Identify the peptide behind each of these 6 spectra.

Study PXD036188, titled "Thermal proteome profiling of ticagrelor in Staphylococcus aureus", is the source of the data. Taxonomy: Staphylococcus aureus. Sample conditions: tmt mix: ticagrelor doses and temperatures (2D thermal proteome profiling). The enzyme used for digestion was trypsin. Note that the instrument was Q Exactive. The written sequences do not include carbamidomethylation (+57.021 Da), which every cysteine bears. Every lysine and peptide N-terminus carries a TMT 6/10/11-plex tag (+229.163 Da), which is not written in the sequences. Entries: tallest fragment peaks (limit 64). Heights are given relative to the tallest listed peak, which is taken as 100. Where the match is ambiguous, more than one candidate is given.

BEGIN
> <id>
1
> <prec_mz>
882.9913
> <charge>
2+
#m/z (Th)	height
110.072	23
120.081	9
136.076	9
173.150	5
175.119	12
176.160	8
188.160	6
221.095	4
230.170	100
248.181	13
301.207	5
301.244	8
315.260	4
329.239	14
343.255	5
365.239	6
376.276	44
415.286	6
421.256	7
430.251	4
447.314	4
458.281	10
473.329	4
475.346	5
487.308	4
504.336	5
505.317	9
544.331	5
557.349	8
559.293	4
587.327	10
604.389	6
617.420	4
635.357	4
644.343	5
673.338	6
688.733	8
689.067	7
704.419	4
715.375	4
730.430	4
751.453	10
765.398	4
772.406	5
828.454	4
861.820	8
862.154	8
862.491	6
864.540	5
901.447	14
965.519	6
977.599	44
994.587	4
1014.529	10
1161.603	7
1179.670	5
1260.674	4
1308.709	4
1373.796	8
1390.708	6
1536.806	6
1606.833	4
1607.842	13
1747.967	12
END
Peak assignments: 376.276: y1 | 505.317: y2 | 604.389: y3 | 751.453: y4 | 864.540: y5 | 329.239: b1 | 458.281: b2 | 587.327: b3 | 644.343: b4 | 772.406: b5 | 901.447: b6 | 1014.529: b7 | 1161.603: b8 | 1260.674: b9 | 487.308: y2-H2O | 301.244: a1 | 120.081: F immonium | 230.170: cleaved tag
Best candidate: VEEGQEIFVEK 0.99
Modifications: only the fixed ones; Cleavages seen: 10 of 10

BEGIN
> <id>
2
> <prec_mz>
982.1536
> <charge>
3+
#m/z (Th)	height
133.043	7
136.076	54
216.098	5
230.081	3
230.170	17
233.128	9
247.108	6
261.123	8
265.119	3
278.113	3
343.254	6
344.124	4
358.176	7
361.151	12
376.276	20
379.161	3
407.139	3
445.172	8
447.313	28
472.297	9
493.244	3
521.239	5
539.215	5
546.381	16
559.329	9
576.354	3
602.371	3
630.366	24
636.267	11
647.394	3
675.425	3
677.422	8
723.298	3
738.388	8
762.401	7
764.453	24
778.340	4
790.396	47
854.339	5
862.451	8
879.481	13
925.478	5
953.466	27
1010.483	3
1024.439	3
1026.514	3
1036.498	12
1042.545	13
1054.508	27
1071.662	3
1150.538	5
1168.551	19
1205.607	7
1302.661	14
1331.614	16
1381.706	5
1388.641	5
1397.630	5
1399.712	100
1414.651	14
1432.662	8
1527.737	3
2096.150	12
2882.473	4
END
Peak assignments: 376.276: y1 | 447.313: y2 | 546.381: y3 | 677.422: y4 | 764.453: y5 | 879.481: y6 | 1042.545: y7 | 1205.607: y8 | 1302.661: y9 | 1399.712: y10 | 343.254: b1 | 472.297: b2 | 559.329: b3 | 630.366: b4 | 790.396: b5 | 953.466: b6 | 1054.508: b7 | 1168.551: b8 | 1331.614: b9 | 1432.662: b10 | 862.451: y6-NH3 | 1381.706: y10-H2O | 1036.498: b7-H2O | 1150.538: b8-H2O | 1414.651: b10-H2O | 1527.737: b11-H2O | 602.371: a4 | 762.401: a5 | 1026.514: a7 | 216.098: int(TN) | 233.128: int(PY-CO) | 247.108: int(YT-H2O) | 261.123: int(PY) | 265.119: int(YT) | 278.113: int(NY) | 358.176: int(PPY) | 361.151: int(YTN-H2O) | 379.161: int(YTN) | 521.239: int(PPYY) | 539.215: int(PYYD) | 636.267: int(PPYYD) | 723.298: int(PPYYDS) | 133.043: C(cam) immonium | 136.076: Y immonium | 230.170: cleaved tag
Best candidate: IESACYTNYTIPPYYDSMVAK 0.99
Modifications: only the fixed ones; Cleavages seen: 20 of 20

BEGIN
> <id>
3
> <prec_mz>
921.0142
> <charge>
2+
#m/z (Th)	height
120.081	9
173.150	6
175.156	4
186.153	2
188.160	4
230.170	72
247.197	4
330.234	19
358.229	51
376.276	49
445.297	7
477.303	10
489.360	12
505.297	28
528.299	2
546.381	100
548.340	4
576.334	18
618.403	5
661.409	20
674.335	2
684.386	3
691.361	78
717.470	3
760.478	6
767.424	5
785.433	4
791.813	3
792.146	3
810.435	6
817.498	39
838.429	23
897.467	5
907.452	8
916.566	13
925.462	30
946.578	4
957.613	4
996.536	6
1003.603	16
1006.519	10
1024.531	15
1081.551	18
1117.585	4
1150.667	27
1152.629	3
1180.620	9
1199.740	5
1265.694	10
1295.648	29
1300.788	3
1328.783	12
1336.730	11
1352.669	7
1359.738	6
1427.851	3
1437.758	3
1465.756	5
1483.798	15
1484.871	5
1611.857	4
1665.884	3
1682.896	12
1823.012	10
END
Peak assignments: 376.276: y1 | 489.360: y2 | 546.381: y3 | 661.409: y4 | 760.478: y5 | 817.498: y6 | 916.566: y7 | 1003.603: y8 | 1150.667: y9 | 1265.694: y10 | 1336.730: y11 | 1483.798: y12 | 358.229: b1 | 505.297: b2 | 576.334: b3 | 691.361: b4 | 838.429: b5 | 925.462: b6 | 1024.531: b7 | 1081.551: b8 | 1180.620: b9 | 1295.648: b10 | 1352.669: b11 | 1465.756: b12 | 674.335: b4-NH3 | 907.452: b6-H2O | 1006.519: b7-H2O | 330.234: a1 | 477.303: a2 | 548.340: a3 | 810.435: a5 | 897.467: a6 | 996.536: a7 | 1152.629: a9 | 1437.758: a12 | 120.081: F immonium | 230.170: cleaved tag
Best candidate: QFADFSVGVDGLK 0.99
Modifications: only the fixed ones; Cleavages seen: 12 of 12

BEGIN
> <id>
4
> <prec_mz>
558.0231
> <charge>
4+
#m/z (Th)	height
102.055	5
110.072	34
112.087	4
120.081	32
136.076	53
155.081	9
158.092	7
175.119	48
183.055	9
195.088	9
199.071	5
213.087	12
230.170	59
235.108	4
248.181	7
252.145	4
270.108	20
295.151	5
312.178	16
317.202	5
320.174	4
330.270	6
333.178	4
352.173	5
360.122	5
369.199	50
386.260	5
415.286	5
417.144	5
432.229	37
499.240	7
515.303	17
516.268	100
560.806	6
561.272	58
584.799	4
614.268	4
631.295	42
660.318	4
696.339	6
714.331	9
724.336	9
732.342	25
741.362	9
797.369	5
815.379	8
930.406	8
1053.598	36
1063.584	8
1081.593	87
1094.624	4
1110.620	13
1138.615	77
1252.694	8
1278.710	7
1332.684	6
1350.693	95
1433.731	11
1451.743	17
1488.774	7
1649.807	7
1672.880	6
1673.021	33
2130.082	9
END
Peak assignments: 175.119: y1 | 312.178: y2 | 369.199: y3 | 516.268: y4 | 631.295: y5 | 732.342: y6 | 317.202: b1 | 432.229: b2 | 561.272: b3 | 724.336: b4 | 1081.593: b5 | 1138.615: b6 | 1350.693: b8 | 158.092: y1-NH3 | 295.151: y2-NH3 | 352.173: y3-NH3 | 499.240: y4-NH3 | 614.268: y5-NH3 | 714.331: y6-H2O | 815.379: y7-CH4SO | 930.406: y8-CH4SO | 1063.584: b5-H2O | 560.806: b6-H2O 2+ | 1332.684: b8-H2O | 1433.731: b9-CH4SO | 1649.807: b11-CH4SO | 696.339: a4 | 1053.598: a5 | 1110.620: a6 | 155.081: int(GP) | 195.088: int(GH) | 213.087: int(PD) | 270.108: int(GPD) | 360.122: int(PDM(ox)) | 415.286: int(KG) | 417.144: int(GPDM(ox)) | 102.055: E immonium | 110.072: H immonium | 112.087: R-NH3 immonium | 120.081: F immonium | 136.076: Y immonium | 230.170: cleaved tag
Best candidate: SDEYKGPDM(ox)TDFGHR 0.99
Modifications: oxidation on M9; Cleavages seen: 13 of 14

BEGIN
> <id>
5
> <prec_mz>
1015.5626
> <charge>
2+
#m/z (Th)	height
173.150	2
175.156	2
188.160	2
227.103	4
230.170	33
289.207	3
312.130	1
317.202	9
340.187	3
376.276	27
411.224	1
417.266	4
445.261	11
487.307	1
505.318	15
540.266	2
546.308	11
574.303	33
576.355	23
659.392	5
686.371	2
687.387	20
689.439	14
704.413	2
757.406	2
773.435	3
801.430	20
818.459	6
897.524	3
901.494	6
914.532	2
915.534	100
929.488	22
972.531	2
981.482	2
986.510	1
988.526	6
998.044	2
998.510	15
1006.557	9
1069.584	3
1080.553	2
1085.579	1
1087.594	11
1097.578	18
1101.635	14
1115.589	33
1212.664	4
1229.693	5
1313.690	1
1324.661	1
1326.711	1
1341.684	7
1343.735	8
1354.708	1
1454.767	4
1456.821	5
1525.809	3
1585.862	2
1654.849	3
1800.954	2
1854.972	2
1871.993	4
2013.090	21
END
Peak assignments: 376.276: y1 | 505.318: y2 | 576.355: y3 | 689.439: y4 | 915.534: y6 | 1101.635: y8 | 1229.693: y9 | 1343.735: y10 | 1456.821: y11 | 1585.862: y12 | 317.202: b1 | 445.261: b2 | 574.303: b3 | 687.387: b4 | 801.430: b5 | 929.488: b6 | 1115.589: b8 | 1341.684: b10 | 1454.767: b11 | 1525.809: b12 | 1654.849: b13 | 487.307: y2-H2O | 897.524: y6-H2O | 1326.711: y10-NH3 | 998.510: b7-H2O | 1097.578: b8-H2O | 1324.661: b10-NH3 | 289.207: a1 | 417.266: a2 | 546.308: a3 | 659.392: a4 | 773.435: a5 | 901.494: a6 | 1087.594: a8 | 1313.690: a10 | 1006.557: prec-H2O 2+ | 227.103: int(PE) | 340.187: int(PEI) | 411.224: int(PEIA) | 540.266: int(PEIAE) | 230.170: cleaved tag
Best candidate: SQELNQSVPEIAEK 0.99
Modifications: only the fixed ones; Cleavages seen: 11 of 13

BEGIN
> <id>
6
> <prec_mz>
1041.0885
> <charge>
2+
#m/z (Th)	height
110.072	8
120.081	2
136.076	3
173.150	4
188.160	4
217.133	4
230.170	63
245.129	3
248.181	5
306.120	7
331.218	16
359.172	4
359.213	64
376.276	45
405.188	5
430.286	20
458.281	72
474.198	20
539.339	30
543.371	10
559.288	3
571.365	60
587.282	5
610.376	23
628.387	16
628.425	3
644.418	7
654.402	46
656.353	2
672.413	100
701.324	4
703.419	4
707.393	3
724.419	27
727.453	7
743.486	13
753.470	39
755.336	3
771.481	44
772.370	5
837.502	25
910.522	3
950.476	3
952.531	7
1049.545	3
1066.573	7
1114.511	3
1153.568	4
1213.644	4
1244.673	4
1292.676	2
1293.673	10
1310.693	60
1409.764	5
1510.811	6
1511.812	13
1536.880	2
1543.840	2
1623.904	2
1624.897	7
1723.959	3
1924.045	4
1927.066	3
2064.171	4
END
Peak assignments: 376.276: y1 | 539.339: y2 | 610.376: y3 | 724.419: y4 | 837.502: y5 | 952.531: y6 | 1066.573: y7 | 1213.644: y8 | 1310.693: y9 | 1409.764: y10 | 1510.811: y11 | 1623.904: y12 | 359.213: b1 | 458.281: b2 | 571.365: b3 | 672.413: b4 | 771.481: b5 | 1244.673: b9 | 707.393: y4-NH3 | 1049.545: y7-NH3 | 1292.676: y9-H2O | 1293.673: y9-NH3 | 654.402: b4-H2O | 753.470: b5-H2O | 331.218: a1 | 430.286: a2 | 543.371: a3 | 644.418: a4 | 743.486: a5 | 217.133: int(PF-CO) | 245.129: int(PF) | 359.172: int(PFN) | 474.198: int(PFND) | 587.282: int(PFNDI) | 701.324: int(PFNDIN) | 120.081: F immonium | 136.076: Y immonium | 230.170: cleaved tag
Best candidate: EVITVPFNDINAYK 0.99
Modifications: only the fixed ones; Cleavages seen: 13 of 13